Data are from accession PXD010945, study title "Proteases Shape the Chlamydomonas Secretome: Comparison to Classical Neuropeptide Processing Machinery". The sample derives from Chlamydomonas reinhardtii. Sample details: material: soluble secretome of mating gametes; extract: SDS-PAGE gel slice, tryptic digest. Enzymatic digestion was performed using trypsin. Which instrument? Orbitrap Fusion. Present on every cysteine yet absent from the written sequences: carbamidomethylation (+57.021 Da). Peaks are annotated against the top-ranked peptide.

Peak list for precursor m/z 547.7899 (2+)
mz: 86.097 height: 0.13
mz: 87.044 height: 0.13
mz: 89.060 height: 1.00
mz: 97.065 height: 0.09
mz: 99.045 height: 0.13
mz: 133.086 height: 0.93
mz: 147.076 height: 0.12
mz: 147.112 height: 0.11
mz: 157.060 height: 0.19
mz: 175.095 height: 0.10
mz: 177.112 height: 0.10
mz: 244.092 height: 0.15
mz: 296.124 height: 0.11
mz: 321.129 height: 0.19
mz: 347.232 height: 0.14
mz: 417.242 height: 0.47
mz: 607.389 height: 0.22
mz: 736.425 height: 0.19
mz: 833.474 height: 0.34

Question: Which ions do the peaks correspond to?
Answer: 147.11 is y1; 347.23 is y3; 607.39 is y5; 736.43 is y6; 833.47 is y7; 417.24 is y7 2+; 157.06 is b2-H2O; 244.09 is b3-H2O; 147.08 is a2; 86.10 is L/I immonium

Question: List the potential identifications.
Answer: SSSPEFISLK, probability 0.99

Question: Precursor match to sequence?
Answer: The theoretical m/z is 547.7900, which gives an error of -0.3 ppm.

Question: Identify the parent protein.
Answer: WSC domain-containing protein (CHLRE_12g491952v5, A0A2K3D216), residues 2629 to 2638; it is shared, with other genes numbering 2.

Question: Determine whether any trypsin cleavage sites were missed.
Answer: Zero missed sites.

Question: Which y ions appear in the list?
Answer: y1, y3, y5, y6 and y7.